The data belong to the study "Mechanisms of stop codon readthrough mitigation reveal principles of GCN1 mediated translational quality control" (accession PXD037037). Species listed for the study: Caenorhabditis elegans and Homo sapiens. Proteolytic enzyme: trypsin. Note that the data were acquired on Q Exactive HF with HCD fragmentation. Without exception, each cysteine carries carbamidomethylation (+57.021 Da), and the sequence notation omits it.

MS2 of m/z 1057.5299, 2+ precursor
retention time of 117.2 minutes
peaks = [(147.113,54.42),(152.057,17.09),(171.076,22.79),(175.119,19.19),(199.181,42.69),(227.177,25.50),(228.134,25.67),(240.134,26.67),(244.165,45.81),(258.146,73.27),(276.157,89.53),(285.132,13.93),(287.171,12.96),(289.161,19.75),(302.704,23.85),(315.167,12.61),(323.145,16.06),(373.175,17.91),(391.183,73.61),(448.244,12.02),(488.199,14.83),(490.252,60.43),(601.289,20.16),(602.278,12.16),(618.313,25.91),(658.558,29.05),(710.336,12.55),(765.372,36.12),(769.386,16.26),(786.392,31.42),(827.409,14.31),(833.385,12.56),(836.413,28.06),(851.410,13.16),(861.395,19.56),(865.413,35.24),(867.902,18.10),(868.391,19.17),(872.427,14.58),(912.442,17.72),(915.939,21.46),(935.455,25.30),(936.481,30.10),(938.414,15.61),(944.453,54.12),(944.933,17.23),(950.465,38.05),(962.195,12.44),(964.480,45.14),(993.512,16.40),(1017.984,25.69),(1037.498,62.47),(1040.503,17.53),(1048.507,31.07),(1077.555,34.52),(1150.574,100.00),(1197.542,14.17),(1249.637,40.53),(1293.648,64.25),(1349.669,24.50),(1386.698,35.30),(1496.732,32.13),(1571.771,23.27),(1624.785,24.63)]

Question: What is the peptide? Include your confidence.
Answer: LLGSGN(+0.98)GQHVLSNAFQVDEK (confidence 0.95)

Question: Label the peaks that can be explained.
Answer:
y1	147.113
a2	199.181
b2	227.177
internal QV	228.134
y2-H2O	258.146
y2	276.157
internal LSN	315.167
internal GQH	323.145
y3-H2O	373.175
y3	391.183
y4	490.252
y5-NH3	601.289
y5	618.313
b8-H2O	710.336
y6	765.372
y14^2	786.392
y7	836.413
b9	865.413
y16^2	872.427
y17^2	915.939
y18-H2O^2	935.455
y18^2	944.453
y8	950.465
b10	964.480
y9	1037.498
p-H2O^2	1048.507
b11	1077.555
y10	1150.574
y11	1249.637
b14	1349.669
y12	1386.698
b15	1496.732
y14	1571.771
b16	1624.785

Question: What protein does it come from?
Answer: 2-hydroxyacyl-CoA lyase 2 (T26C12.1, O61856, Caenorhabditis elegans), residues 34 to 53.

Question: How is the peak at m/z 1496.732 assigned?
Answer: m/z 1496.732: b15, the first 15 residues (LLGSGNGQHVLSNAF), charge 1+.